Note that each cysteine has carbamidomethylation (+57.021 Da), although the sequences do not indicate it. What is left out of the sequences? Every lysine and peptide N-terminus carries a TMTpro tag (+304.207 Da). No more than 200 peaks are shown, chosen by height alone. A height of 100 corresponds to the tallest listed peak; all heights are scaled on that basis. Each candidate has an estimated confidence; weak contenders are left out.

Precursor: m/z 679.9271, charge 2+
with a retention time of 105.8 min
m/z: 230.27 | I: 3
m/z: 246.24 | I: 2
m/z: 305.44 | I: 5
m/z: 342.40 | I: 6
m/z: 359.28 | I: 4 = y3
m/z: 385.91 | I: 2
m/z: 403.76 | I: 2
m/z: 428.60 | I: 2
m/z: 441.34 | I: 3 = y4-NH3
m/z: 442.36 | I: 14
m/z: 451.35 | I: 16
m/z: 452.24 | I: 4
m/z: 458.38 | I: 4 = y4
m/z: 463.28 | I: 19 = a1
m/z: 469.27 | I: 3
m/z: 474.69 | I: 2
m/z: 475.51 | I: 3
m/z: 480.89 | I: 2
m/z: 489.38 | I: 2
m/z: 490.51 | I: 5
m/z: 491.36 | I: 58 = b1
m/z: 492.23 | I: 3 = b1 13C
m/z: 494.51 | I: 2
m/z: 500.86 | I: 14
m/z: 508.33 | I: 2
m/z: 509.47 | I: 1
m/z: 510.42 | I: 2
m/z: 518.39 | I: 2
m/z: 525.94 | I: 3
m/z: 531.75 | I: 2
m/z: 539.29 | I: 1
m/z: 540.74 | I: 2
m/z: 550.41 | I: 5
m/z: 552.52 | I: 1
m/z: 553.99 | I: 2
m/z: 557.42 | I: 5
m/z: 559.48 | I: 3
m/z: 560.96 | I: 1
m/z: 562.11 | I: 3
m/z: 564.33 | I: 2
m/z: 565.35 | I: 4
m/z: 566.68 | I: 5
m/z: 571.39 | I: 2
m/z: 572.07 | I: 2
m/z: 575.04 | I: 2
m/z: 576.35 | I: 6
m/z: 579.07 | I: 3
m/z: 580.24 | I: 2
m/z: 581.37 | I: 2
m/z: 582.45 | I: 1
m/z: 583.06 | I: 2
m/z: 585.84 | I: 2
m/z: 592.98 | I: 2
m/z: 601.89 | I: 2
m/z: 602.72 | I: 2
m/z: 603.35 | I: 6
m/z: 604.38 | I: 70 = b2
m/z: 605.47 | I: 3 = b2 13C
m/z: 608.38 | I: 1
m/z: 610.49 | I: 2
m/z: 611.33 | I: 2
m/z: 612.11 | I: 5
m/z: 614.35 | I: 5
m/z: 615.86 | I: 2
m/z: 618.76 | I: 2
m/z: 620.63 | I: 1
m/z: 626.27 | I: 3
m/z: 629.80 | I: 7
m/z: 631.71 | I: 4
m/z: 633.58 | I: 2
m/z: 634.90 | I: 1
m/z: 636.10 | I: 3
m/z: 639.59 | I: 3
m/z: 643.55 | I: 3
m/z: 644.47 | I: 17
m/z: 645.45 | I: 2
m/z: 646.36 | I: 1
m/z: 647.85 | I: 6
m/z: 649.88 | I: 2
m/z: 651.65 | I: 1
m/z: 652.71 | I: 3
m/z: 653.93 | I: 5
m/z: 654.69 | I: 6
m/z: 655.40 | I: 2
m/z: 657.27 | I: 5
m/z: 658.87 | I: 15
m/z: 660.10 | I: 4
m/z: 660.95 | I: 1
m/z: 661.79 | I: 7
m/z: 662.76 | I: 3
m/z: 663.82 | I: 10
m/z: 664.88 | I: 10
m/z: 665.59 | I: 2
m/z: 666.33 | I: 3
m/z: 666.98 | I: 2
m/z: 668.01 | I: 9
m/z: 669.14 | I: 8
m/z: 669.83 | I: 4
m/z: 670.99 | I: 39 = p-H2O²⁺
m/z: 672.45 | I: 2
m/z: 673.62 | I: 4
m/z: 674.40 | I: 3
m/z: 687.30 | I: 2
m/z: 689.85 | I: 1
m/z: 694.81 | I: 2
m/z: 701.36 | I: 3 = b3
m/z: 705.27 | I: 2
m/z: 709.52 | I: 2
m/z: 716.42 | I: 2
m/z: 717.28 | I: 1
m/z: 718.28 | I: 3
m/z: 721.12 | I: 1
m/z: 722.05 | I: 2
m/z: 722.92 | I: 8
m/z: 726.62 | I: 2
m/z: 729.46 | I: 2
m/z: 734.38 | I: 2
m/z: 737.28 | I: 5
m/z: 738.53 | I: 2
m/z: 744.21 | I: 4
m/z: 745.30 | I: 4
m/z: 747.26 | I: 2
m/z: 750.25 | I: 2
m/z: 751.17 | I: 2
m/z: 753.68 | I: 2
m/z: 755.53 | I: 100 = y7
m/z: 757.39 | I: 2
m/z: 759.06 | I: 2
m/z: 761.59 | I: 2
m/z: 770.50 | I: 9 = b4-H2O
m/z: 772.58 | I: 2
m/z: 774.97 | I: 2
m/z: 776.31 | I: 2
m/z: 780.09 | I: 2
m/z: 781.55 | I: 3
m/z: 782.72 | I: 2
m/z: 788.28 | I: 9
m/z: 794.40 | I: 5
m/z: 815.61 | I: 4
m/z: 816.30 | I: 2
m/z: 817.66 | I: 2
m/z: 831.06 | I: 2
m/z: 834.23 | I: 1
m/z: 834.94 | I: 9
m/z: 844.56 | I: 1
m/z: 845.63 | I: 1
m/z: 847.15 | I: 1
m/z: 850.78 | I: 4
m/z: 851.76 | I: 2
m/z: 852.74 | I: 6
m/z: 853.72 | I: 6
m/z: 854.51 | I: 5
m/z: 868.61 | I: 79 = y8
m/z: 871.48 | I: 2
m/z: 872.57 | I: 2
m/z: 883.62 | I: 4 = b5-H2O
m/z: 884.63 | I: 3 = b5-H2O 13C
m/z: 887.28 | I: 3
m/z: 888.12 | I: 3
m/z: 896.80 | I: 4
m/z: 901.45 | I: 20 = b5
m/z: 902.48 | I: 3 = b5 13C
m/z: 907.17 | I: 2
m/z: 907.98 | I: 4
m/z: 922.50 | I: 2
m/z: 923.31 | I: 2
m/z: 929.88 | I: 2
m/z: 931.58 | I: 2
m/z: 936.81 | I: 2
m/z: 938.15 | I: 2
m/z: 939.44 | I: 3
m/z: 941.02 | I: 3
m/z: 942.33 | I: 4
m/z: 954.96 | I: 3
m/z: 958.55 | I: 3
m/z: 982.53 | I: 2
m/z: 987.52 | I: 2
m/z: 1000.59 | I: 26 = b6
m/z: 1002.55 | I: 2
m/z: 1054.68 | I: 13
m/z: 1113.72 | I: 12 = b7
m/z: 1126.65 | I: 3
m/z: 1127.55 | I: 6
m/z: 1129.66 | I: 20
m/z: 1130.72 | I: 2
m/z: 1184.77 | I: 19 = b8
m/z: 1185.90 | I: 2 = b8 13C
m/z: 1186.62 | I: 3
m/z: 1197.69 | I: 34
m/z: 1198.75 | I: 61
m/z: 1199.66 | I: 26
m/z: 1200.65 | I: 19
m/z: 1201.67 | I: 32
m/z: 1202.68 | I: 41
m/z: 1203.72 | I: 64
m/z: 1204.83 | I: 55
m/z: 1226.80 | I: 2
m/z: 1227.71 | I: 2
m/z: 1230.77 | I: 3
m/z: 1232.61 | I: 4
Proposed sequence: WLPSLVLAR - 99%
Mods: only the fixed ones | Molecular formula: C59[13C]7H108N14[15N]2O14 | Theoretical neutral mass: 1357.8406 Da | Precursor error: -0.7 ppm | Matched intensity: 34% | Cleavages seen: 7 of 8 | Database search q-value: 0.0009 | Species: Homo sapiens | Neutral mass: 1357.840 Da

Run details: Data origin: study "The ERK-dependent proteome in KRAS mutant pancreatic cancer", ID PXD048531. In terms of species, the sample is from Homo sapiens. Experimental condition: material: cultured cells; health: pancreatic ductal adenocarcinoma (KRAS mutant); extract: total peptides (global proteome); multiplexed conditions: SCH772984 1 uM vs vehicle (DMSO), 1 h and 24 h; fraction: 15. Proteins were proteolysed with trypsin. Precursors were fragmented using CID; instrument: Orbitrap Fusion Lumos. Fragment tolerance: 0.5 m/z.